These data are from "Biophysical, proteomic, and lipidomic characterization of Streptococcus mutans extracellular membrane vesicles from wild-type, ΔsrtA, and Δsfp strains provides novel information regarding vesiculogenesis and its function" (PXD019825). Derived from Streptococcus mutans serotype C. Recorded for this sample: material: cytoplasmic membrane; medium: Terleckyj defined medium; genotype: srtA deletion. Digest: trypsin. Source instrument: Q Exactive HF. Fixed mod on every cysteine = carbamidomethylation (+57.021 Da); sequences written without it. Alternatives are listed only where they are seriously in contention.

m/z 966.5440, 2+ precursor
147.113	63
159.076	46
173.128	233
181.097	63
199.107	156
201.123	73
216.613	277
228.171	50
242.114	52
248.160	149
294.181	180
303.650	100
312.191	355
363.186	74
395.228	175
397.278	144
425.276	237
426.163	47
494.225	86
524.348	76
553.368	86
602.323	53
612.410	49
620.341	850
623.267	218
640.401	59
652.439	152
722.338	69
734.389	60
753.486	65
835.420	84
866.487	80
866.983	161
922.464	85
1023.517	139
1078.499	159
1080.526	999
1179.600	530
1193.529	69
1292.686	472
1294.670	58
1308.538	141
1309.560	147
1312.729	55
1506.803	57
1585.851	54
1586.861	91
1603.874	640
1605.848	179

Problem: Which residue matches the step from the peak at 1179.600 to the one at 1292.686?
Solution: The distance between the peaks is 113.086, which fits the residue mass of leucine or isoleucine (L/I), 113.084.

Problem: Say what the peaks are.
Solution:
y1 147.113
a2 173.128
PT-H2O internal 181.097
PT internal 199.107
b2 201.123
VK internal 228.171
y2 248.160
b3-NH3 312.191
y3 395.228
PTIL internal 425.276
PTILV internal 524.348
y6-H2O 602.323
a6 612.410
y6 620.341
b6 640.401
y7 734.389
b7 753.486
y8 835.420
y17++ 866.487
y17++ isotope 866.983
y9 922.464
y10 1023.517
y11 1080.526
y12 1179.600
y13 1292.686
y15 1506.803
y16-H2O 1585.851
y16-NH3 1586.861
y16 1603.874

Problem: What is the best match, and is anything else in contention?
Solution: TVKPTILVGTSTNPGAFTK - 0.99
Looks chimeric with: TGTSNYDDNELVEMSEK, charge 2, m/z 966.41; its peaks: b2 159.076, y3 363.186, y4 494.225, y5 623.267, y6 722.338, y10 1193.529, b12 1309.560